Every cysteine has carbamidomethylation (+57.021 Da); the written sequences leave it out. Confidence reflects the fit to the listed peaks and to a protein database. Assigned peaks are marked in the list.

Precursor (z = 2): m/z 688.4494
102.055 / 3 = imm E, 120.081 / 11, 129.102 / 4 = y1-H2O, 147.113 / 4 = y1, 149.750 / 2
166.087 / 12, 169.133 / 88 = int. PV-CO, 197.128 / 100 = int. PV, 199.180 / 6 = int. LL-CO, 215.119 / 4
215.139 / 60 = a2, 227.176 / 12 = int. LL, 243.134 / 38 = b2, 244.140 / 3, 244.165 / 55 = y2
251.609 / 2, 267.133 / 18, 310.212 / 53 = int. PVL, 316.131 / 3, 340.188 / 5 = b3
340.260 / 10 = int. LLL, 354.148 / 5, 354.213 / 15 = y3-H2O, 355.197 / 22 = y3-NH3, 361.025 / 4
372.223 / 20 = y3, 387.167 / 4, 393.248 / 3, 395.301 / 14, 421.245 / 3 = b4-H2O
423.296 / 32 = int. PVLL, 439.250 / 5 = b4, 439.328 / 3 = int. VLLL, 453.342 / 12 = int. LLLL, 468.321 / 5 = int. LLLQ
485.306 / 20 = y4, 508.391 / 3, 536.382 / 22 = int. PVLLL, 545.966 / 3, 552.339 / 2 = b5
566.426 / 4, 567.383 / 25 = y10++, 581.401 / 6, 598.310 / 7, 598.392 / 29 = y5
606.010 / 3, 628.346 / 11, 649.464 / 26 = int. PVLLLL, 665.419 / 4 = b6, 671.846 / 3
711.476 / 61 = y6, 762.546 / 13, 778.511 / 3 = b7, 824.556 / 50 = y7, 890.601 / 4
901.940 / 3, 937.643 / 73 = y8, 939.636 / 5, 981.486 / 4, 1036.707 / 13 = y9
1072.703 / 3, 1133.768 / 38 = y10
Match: LEPVLLLLLQPK 99%
PTMs: none
Chemical formula: C67H118N14O16
Theoretical neutral mass: 1374.8850 Da
Mass error: -0.6 ppm
Cleavages seen: 10 of 11
From protein: Protein DOP1B (DOP1B, Q9Y3R5)
Residues: 996-1007
Taxon: Homo sapiens
Observed mass: 1374.884 Da
Stretches of unproven order: L1-E2

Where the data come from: The sample was prepared from Homo sapiens. Recorded for this sample: run type: fraction series; strain: Hep3B; material: cells; health: hepatocellular carcinoma; method: Q Exactive, data-dependent LC-MS/MS; fraction: fraction 22. The fragments were produced by HCD.